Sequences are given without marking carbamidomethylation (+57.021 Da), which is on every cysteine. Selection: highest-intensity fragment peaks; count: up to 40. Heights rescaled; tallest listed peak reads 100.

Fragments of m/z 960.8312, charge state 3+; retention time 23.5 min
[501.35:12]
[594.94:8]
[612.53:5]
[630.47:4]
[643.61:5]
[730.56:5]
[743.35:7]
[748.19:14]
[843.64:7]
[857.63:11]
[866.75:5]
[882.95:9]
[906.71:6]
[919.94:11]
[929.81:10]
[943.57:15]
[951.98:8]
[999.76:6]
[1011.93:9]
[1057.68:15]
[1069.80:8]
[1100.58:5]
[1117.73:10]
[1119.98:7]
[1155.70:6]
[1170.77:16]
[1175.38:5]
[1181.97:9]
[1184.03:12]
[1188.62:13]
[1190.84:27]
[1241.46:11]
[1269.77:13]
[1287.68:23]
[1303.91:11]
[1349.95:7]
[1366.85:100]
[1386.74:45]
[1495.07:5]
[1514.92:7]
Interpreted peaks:
y12 1366.85
b13 1386.74
b22²⁺ 1190.84
b12 1287.68
y10 1170.77
y9 1057.68
y13²⁺ 748.19
b11 1188.62
y11 1269.77
y4 501.35
y21²⁺ 1184.03
b24²⁺ 1303.91
y22²⁺ 1241.46
y7 857.63
y18²⁺ 1011.93
b22-H2O²⁺ 1181.97
y16²⁺ 882.95
b11²⁺ 594.94
b20²⁺ 1069.80
b14 1514.92
y20²⁺ 1119.98
y12-NH3 1349.95
y5-H2O 612.53
y13 1495.07
b6 643.61
b10-NH3 1100.58
y5 630.47
Peptide matches: {"NGDLDKTDEEAVVKPVLTVNIEPEQK": "99%"}
PTMs: none
Elemental formula: C124H206N32O46
Theoretical neutral mass: 2879.4764 Da
Precursor mass error: -1.6 ppm
Bonds covered: 17 of 25
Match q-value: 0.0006
Protein match: C2 domain-containing protein (C24_LOCUS4050, A0A5S9WQJ5)
Protein positions: 302-327
Observed mass: 2879.472 Da

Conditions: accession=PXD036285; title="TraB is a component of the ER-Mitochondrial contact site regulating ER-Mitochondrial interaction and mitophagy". Sample origin: Arabidopsis thaliana. Digestion protease: trypsin. The spectra were recorded on LTQ Orbitrap Velos. Expect fragment mass errors of up to 0.5 m/z.